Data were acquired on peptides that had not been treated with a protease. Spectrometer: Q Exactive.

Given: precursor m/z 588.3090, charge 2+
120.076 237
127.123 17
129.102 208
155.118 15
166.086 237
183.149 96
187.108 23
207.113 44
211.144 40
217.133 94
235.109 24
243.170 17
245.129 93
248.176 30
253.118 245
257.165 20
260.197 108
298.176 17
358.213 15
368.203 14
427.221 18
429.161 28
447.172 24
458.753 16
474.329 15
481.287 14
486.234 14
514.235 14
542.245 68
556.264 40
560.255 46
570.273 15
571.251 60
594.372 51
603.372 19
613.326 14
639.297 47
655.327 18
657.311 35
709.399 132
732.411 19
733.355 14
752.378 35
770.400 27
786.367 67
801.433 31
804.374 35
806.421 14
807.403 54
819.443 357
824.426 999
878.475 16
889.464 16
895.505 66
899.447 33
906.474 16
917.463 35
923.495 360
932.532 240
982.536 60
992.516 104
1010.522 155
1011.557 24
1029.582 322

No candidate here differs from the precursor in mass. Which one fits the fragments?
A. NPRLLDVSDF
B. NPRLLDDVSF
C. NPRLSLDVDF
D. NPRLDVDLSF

B
Matched b and y ions: 7 for A, 9 for B, 5 for C and 6 for D.

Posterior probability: 99%
Ions assigned:
y1 166.086
int(VS) 187.108
y2-H2O 235.109
y2 253.118
b3 368.203
b4 481.287
b5 594.372
b6 709.399
b7-H2O 806.421
b7-NH3 807.403
b7 824.426
a8 895.505
b8-NH3 906.474
b8 923.495
a9 982.536
b9-H2O 992.516
b9 1010.522
Likely co-fragmented peptide: FPISEETIKL, 2+, precursor 588.83. Ions: b2 245.129, y2 260.197, b3 358.213, y4 474.329, y5 603.372, y6 732.411, b7 804.374, y7 819.443, b8 917.463, y8 932.532, y9 1029.582